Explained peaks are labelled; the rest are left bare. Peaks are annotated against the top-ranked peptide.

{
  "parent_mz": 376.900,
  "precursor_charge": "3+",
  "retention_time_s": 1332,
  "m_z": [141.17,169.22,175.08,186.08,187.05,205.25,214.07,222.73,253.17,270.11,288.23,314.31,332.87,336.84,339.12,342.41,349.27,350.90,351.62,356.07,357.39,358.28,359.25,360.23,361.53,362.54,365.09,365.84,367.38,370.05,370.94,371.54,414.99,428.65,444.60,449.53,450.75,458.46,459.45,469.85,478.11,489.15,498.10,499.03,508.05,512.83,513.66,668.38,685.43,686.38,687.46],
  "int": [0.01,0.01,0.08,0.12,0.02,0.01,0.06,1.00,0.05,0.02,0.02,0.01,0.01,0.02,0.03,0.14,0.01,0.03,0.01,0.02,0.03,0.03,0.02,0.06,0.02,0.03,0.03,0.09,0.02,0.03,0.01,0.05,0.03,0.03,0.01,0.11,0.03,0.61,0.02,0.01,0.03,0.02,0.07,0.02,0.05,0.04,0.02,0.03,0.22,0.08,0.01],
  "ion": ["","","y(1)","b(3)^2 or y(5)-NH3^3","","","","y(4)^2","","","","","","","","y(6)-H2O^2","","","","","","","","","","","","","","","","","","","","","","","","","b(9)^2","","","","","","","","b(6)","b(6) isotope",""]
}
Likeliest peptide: LRTGEKAVVR, very high, 99%
Theoretical neutral mass: 1127.6775 Da
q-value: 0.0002
From protein: GTP-binding protein 2 (Gtpbp2, Q3UJK4)
Location: 547-556
Observed mass: 1127.678 Da
Order taken from the database: L1-K6, A7-V9

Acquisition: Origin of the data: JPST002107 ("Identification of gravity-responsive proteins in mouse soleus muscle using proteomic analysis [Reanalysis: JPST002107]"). The sample was obtained from Mus musculus. Sample details: strain: C57BL/6J; material: soleus muscle; treatment: hypergravity. For digestion, trypsin was used. The mass spectrometer was LTQ Orbitrap Elite. Fragment m/z values are accurate only to about 0.5.